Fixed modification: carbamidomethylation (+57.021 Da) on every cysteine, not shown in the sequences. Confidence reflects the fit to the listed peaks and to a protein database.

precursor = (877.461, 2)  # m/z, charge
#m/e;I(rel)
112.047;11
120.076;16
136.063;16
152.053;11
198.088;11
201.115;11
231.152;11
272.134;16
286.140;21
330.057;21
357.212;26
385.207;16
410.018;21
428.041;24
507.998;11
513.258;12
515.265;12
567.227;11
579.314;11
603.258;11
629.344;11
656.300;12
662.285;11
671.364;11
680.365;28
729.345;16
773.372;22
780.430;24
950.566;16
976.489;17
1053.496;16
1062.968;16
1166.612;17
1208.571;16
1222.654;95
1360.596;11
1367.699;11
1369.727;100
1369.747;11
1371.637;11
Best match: IDGVFGDTAVVTEW[+3.9949]LK 0.35
Assignments:
ion	m/z
y4	579.314
y5	680.365
y11	1222.654
y12	1369.727
b3	286.140
b4	385.207
a4	357.212

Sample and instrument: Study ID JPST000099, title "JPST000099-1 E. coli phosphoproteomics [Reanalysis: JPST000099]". This one is from Escherichia coli. Bacterial proteins digested, phosphopeptides enriched with an optimised protocol, analysed by LC-MS/MS on a TripleTOF 5600. The digest was prepared with trypsin. Tandem mass spectra were obtained on TripleTOF 5600.